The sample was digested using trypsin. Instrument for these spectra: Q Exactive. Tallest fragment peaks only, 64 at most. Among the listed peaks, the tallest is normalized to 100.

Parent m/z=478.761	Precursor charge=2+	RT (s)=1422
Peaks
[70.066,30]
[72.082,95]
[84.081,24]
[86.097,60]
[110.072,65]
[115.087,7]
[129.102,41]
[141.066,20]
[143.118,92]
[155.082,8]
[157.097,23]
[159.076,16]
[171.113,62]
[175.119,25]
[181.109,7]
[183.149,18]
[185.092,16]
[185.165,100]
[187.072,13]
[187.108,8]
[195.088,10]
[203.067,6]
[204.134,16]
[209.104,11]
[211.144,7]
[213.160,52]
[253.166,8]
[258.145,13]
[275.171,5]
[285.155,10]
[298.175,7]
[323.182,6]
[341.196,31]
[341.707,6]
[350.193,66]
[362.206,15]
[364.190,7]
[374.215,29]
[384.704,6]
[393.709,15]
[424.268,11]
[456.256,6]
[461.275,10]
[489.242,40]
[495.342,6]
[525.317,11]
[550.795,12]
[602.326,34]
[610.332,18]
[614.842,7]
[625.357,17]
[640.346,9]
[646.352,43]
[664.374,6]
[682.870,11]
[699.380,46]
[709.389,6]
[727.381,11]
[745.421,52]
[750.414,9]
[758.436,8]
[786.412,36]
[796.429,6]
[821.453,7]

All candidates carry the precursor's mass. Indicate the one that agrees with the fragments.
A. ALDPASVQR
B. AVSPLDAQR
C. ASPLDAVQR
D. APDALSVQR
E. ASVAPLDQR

B, sequence AVSPLDAQR. b and y ions that find a matching peak: 1 for A, 10 for B, 2 for C, 1 for D and 5 for E.

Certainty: confident, 99%
Fragment assignments: 175.119 y1 | 374.215 y3 | 489.242 y4 | 602.326 y5 | 699.380 y6 | 350.193 y6^2 | 786.412 y7 | 393.709 y7^2 | 171.113 b2 | 258.145 b3 | 384.704 y7-18^2 | 143.118 a2 | 157.097 int. SP-28 | 159.076 int. DA-28 | 183.149 int. PL-28 | 185.092 int. SP | 187.072 int. DA | 187.108 int. VS | 211.144 int. PL | 298.175 int. SPL | 70.066 Imm-P | 72.082 Imm-V | 86.097 Imm-L/I
Probable second peptide in the scan: VLVGQVSGAK (2+, m/z 479.29): 213.160 b2 | 275.171 y3 | 362.206 y4 | 461.275 y5 | 646.352 y7 | 745.421 y8